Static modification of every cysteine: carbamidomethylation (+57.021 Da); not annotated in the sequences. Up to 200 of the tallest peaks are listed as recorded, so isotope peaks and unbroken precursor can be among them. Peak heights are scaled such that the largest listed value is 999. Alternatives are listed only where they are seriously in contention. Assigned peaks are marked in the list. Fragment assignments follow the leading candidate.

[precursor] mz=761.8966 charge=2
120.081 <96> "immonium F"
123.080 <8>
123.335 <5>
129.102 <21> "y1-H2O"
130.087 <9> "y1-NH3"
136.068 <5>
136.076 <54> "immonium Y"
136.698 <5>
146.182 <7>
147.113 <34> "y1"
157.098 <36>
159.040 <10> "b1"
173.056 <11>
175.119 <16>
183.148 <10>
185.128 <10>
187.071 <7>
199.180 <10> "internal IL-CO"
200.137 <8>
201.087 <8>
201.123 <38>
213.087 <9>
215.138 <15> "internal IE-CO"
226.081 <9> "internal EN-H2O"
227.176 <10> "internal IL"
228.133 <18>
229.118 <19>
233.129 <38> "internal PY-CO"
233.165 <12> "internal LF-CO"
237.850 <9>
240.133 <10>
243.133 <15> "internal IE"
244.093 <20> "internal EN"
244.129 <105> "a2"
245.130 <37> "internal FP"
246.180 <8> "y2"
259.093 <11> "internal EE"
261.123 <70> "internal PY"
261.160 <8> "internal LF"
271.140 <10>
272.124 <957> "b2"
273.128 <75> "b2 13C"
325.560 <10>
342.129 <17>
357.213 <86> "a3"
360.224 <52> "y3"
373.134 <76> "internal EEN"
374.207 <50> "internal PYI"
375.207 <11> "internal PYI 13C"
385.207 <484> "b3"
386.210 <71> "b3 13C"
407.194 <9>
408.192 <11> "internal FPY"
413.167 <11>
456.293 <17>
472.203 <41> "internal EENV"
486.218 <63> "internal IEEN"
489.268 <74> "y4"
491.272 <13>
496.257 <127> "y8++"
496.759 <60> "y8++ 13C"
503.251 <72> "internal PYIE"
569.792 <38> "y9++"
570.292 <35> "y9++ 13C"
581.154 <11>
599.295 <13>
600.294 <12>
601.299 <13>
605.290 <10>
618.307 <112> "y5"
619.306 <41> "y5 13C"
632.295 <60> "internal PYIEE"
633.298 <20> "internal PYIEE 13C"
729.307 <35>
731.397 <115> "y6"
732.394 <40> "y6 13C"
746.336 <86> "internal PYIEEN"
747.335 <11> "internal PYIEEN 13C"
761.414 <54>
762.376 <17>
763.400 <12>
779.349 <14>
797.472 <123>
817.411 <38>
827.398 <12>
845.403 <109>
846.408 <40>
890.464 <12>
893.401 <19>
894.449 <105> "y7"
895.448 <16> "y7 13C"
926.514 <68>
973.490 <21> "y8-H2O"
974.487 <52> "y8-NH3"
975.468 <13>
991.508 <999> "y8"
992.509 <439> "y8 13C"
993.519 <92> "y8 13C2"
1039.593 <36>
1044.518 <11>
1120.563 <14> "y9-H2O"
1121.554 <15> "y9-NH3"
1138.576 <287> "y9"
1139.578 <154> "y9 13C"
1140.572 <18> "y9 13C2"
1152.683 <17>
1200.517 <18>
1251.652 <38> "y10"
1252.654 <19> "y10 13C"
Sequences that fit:
- [Carbamyl]-DILFPYIEENVK (confident, 99%)
Mods: carbamylation on the N-terminus; Molecular formula: C71H107N15O22; Theoretical neutral mass: 1521.7715 Da; Precursor error: +4.7 ppm; Backbone bonds with an ion: 11 of 11; Organism: Homo sapiens; Neutral mass: 1521.779 Da

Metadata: Organism(s): Homo sapiens. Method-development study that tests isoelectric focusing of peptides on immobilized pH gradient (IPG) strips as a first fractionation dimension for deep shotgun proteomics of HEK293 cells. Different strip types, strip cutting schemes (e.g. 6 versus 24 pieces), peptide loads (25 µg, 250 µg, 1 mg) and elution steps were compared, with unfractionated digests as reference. Sample conditions: run type: fraction series; strain: HEK293; material: cells; fraction: 03. The protease here was trypsin. MS/MS fragmentation: HCD.